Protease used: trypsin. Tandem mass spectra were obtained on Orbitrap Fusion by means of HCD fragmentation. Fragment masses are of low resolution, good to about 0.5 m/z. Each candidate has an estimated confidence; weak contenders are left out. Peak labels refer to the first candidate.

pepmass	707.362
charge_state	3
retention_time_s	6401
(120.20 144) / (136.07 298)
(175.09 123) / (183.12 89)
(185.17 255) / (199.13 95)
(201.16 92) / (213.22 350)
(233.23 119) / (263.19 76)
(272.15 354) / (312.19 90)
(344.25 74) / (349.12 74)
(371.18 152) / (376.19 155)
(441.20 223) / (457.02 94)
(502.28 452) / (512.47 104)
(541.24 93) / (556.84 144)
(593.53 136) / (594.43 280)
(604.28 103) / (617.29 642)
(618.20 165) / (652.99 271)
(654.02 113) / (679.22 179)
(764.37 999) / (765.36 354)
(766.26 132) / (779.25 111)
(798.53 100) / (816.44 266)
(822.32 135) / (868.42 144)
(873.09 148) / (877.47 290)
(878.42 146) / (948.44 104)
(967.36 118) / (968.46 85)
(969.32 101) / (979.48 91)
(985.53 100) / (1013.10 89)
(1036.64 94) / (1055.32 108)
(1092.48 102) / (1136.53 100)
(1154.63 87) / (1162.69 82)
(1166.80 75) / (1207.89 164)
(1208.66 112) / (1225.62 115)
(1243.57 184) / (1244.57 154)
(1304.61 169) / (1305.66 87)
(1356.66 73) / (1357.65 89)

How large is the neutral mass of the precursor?
2119.064 Da, where the mass equals 3 times (m/z − 1.00728).

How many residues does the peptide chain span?
The peptide has 19 residues.

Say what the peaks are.
y1 175.09; y2 272.15; y3 371.18; y4 502.28; y5 617.29; y6 764.37; y7 877.47; y8 948.44; y10 1092.48; y11(2+) 604.28; y12 1304.61; y12(2+) 652.99; y16(2+) 873.09; b2 213.22; b3 376.19; b6(2+) 344.25; b7 816.44; b12 1243.57; b13 1356.66; b12-18 1225.62; a2 185.17; F immonium 120.20; Y immonium 136.07; y5 isotope 618.20; y6 isotope 765.36; y7 isotope 878.42; b12 isotope 1244.57; y12 isotope 1305.66

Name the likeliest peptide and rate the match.
VLYPTLEPDGSALFDMVPR
Assignment confidence: 0.99

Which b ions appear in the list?
b2, b3, b6, b7, b12 and b13.

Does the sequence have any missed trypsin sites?
None present.

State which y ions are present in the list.
y1, y2, y3, y4, y5, y6, y7, y8, y10, y11, y12 and y16.